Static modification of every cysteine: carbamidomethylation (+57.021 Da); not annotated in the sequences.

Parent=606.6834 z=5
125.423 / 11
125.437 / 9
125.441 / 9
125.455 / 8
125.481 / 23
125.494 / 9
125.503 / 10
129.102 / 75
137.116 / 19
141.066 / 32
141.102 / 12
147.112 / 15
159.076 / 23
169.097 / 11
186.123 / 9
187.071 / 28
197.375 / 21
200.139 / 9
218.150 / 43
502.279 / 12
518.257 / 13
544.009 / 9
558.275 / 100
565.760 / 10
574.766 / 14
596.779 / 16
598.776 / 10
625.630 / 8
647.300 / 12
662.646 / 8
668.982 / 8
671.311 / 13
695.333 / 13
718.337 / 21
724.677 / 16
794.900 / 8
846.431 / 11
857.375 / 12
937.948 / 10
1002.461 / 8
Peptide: ADAGKEGNNPAENGDAKTDQAQKAEGAGDAK selected as M+1
Probability correct: 90%
Elemental formula: C120H194N40O52; Theoretical neutral mass: 3027.3766 Da; Share of listed intensity explained: 46%; Bond coverage: 12 of 30; Protein: Non-histone chromosomal protein HMG-17 (HMGN2, P05204); Species: Homo sapiens; Precursor neutral mass: 3028.381 Da (M+1 peak); Residues whose order the peaks leave open: A1-D2, A3-N9, P10-A11, N13-D15, A16-K17, T18-Q22, G26-D29
Fragment assignments: 147.11 is y1, 218.15 is y2, 518.26 is y6, 647.30 is y7, 718.34 is y8, 846.43 is y9, 695.33 is y14++, 794.90 is y16++, 937.95 is y19++, 625.63 is y19+++, 1002.46 is y20++, 724.68 is y22+++, 187.07 is b2, 857.38 is b9, 129.10 is y1-H2O, 200.14 is y2-H2O, 159.08 is a2

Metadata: Taxonomy: Homo sapiens. The enzyme used for digestion was trypsin. Spectra were acquired by HCD fragmentation.